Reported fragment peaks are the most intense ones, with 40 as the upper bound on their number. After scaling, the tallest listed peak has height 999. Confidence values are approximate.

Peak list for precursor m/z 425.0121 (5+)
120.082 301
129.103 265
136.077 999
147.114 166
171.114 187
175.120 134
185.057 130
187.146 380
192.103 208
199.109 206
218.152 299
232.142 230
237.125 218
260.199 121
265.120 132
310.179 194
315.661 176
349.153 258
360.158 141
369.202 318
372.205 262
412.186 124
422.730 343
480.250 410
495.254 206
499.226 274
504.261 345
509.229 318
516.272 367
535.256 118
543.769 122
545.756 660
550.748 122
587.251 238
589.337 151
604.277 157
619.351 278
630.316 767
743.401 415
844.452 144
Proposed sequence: TPSWDKENGVYTLNFHGR [99%]
Formula: C95H137N27O29 | Cleavages seen: 10 of 17 | Protein: Tubby-related protein 2 (TULP2, O00295) | Position in protein: 449-466 | Taxon: Homo sapiens | Neutral mass: 2120.024 Da
Ions assigned: 120.082 = Imm-F | 136.077 = Imm-Y | 171.114 = a(2) | 175.120 = y(1) | 199.109 = b(2) | 232.142 = y(2) | 237.125 = int. YT-28 | 265.120 = int. YT | 315.661 = y(5)^2 | 369.202 = y(3) | 372.205 = y(6)^2 | 422.730 = y(7)^2 | 495.254 = y(8)-18^2 | 499.226 = b(9)-18^2 | 504.261 = y(8)^2 | 516.272 = y(4) | 587.251 = b(5) | 630.316 = y(5) | 743.401 = y(6) | 844.452 = y(7)

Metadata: organism=Homo sapiens. Protease used: trypsin. Fragmentation method: HCD.